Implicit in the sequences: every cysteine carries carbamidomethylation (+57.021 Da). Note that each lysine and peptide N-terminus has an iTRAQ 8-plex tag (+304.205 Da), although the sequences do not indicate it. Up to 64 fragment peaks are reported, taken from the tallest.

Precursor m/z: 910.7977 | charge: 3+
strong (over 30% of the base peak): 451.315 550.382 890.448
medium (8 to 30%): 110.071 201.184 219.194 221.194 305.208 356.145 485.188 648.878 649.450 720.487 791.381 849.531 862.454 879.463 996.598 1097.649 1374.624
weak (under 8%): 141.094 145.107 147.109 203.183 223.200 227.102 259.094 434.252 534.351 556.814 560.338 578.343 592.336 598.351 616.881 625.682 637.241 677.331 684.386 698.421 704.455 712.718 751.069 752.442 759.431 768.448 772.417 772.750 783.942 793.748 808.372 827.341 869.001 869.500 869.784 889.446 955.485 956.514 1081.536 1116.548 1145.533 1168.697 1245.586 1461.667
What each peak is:
227.102,internal-PE
356.145,internal-PEE
434.252,b1
451.315,y1
485.188,internal-PEEE
550.382,y2
649.450,y3
677.331,b4
720.487,y4
791.381,b5
849.531,y5
862.454,a6
890.448,b6
996.598,y6
1097.649,y7
1116.548,b8
1168.697,y8
1245.586,b9
1374.624,b10
1461.667,b11
Putative peptide: EGGENVPEEESTATFEAVVK
Reliability: 99%
Precursor error: -5.3 ppm | Explained intensity: 57% | Backbone bonds with an ion: 16 of 19 | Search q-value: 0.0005 | From protein: RanBD1 domain-containing protein (PHATRDRAFT_42712, B7FP98) | Protein's organism: Phaeodactylum tricornutum | Order not fixed by the main ion series: G2-E4, P7-E8

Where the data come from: The sample analysed here came from Phaeodactylum tricornutum. Experimental condition: material: cells. Digestion enzyme: trypsin. Instrument of acquisition: LTQ Orbitrap Velos.